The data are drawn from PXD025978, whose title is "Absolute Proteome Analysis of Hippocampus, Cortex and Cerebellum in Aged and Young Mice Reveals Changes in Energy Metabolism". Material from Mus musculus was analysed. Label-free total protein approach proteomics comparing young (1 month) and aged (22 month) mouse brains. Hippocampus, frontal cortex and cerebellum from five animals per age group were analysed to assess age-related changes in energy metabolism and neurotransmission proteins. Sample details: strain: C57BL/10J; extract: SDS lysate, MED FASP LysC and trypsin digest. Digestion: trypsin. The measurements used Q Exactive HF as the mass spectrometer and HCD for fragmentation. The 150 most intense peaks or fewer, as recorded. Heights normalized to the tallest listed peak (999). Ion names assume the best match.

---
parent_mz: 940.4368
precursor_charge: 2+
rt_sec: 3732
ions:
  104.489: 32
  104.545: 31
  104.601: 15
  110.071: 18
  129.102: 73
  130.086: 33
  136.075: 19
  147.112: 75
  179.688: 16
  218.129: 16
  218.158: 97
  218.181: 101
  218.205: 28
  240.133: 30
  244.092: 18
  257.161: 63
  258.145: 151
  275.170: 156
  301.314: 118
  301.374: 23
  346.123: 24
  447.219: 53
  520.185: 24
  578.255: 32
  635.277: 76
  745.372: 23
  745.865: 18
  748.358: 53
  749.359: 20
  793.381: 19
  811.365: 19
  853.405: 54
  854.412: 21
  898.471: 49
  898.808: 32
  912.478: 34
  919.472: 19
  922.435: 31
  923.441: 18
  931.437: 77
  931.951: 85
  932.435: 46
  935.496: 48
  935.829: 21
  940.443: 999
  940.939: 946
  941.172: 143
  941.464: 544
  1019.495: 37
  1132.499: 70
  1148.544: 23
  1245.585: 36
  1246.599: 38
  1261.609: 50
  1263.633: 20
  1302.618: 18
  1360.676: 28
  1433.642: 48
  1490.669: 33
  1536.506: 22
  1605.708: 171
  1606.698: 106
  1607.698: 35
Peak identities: 147.112 (y(1)), 275.170 (y(2)), 447.219 (y(4)), 578.255 (y(5)), 635.277 (y(6)), 748.358 (y(7)), 1019.495 (y(9)), 1148.544 (y(10)), 1261.609 (y(11)), 1360.676 (y(12)), 745.372 (y(13)++), 853.405 (y(15)++), 520.185 (b(5)), 1132.499 (b(10)), 1245.585 (b(11)), 1302.618 (b(12)), 1433.642 (b(13)), 1490.669 (b(14)), 1605.708 (b(15)), 129.102 (y(1)-H2O), 130.086 (y(1)-NH3), 257.161 (y(2)-H2O), 258.145 (y(2)-NH3), 244.092 (b(3)-H2O), 931.437 (p-H2O++), 346.123 (int(SEE)), 749.359 (y(7) M+1), 1606.698 (b(15) M+1), 1607.698 (b(15) M+2)
ID: SSSEEVLERDLGMGDQK, probability 99%
PTMs: none
Calculated mass: 1878.8629 Da
Mass error: -2.1 ppm
Share of listed intensity explained: 31%
Organism: Mus musculus
Residues the ladder does not order: S3-E4, R9-D10